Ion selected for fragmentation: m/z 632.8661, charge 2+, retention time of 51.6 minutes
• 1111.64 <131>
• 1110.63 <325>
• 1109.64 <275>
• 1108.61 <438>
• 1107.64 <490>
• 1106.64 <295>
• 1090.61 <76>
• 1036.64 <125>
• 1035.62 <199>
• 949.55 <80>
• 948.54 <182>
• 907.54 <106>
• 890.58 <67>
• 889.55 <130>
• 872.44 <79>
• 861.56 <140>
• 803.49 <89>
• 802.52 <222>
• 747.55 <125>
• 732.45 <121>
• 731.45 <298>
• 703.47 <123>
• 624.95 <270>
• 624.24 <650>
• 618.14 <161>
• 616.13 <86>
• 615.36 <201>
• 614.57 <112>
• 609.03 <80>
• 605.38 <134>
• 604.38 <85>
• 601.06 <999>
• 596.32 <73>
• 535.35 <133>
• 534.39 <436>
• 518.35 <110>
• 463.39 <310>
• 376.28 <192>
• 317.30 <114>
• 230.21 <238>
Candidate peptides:
* (tmt)-SSNNVASK(tmt), very high
Mods: a TMT 6/10/11-plex tag on the N-terminus and a TMT 6/10/11-plex tag on K8; Elemental formula: C47[13C]8H95N13[15N]2O18; Calculated mass: 1263.7189 Da; Error: -1.0 ppm; Share of listed intensity explained: 46%; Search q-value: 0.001; Organism: Homo sapiens; Order not shown by the fragments: N4-V5
Peak assignments: 317.30 is b1, 376.28 is a2 or y1, 463.39 is y2, 518.35 is b3, 534.39 is y3, 535.35 is y3+i, 604.38 is a4, 615.36 is b4-NH3, 624.24 is precursor-H2O^2, 703.47 is a5, 731.45 is b5, 732.45 is b5+i, 747.55 is y5, 802.52 is b6, 803.49 is b6+i, 861.56 is y6, 872.44 is b7-NH3, 889.55 is b7, 890.58 is b7+i, 948.54 is y7, 949.55 is y7+i

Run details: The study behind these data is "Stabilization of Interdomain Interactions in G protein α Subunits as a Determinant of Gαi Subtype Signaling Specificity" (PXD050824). The sample is from Homo sapiens. The digesting enzyme was trypsin. Peptides were fragmented with CID and the spectra were recorded on Orbitrap Fusion. MS2 resolution: low (0.5 m/z tolerance).